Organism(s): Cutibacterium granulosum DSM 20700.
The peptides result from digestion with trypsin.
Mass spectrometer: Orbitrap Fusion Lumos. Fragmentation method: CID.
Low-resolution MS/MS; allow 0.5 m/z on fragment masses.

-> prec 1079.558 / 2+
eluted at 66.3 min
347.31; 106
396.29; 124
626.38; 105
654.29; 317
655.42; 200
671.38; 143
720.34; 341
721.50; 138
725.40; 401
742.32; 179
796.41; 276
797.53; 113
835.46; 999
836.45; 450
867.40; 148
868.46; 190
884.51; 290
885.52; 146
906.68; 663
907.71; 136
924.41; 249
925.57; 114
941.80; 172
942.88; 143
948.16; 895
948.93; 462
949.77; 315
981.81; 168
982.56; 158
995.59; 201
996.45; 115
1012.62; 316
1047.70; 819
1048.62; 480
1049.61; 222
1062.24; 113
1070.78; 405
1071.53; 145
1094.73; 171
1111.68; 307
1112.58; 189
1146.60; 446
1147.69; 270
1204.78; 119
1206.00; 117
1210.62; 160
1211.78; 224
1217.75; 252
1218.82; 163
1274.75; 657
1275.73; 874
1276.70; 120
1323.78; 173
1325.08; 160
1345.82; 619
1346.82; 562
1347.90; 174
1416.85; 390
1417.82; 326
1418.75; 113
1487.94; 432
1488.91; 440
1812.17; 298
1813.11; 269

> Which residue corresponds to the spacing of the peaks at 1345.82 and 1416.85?
The gap equals 71.03 and corresponds to alanine (A), which has a residue mass of 71.04.

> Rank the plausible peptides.
1) QFAPQVAAAGAVVIDNSSAWR | 0.99

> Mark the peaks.
347.31	b3
654.29	b6-NH3
671.38	b6
720.34	y6
721.50	y6 M+1
725.40	b7-NH3
742.32	b7
796.41	b8-NH3
797.53	b8-NH3 M+1
835.46	y7
836.45	y7 M+1
867.40	b9-NH3
884.51	b9
885.52	b9 M+1
906.68	y18++
924.41	b10-NH3
925.57	b10-NH3 M+1
941.80	b10 or y19++
995.59	b11-NH3
996.45	b11-NH3 M+1
1012.62	b11
1047.70	y9
1048.62	y9 M+1
1070.78	p-H2O++
1094.73	b12-NH3
1111.68	b12
1112.58	b12 M+1
1146.60	y10
1147.69	y10 M+1
1210.62	b13
1217.75	y11
1218.82	y11 M+1
1274.75	y12
1323.78	b14
1345.82	y13
1346.82	y13 M+1
1416.85	y14
1417.82	y14 M+1
1487.94	y15
1488.91	y15 M+1
1812.17	y18
1813.11	y18 M+1

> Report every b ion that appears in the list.
b3, b6, b7, b9, b11, b12, b13 and b14.